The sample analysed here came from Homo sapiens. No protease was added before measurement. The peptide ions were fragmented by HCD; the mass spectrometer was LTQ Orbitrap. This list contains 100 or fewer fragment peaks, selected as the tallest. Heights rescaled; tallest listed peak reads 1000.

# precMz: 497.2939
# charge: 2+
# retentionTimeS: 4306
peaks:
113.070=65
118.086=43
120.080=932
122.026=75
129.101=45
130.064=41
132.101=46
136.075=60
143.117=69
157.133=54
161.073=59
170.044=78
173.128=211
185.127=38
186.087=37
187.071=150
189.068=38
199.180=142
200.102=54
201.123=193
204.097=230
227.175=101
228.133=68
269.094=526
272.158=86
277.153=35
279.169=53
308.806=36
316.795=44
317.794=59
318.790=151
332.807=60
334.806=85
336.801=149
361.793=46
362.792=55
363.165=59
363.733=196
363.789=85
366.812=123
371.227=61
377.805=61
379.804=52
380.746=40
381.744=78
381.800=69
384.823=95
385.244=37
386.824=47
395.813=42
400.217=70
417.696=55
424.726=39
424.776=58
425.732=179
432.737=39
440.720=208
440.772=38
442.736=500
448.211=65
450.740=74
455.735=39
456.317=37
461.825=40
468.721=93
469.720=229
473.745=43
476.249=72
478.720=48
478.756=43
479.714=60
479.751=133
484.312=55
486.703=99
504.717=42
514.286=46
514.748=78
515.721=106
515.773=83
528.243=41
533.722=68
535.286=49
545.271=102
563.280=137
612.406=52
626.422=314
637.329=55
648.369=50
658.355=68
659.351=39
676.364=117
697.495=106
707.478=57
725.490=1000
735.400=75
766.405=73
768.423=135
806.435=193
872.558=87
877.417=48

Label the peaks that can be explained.
122.026 → y1
269.094 → y2
456.317 → b4
626.422 → b6
725.490 → b7
872.558 → b8
707.478 → b7-H2O
697.495 → a7
272.158 → LTG internal
371.227 → TGLV internal
385.244 → LLTG internal
120.080 → F immonium

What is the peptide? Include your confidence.
KLLTGLVFC (confidence 95%)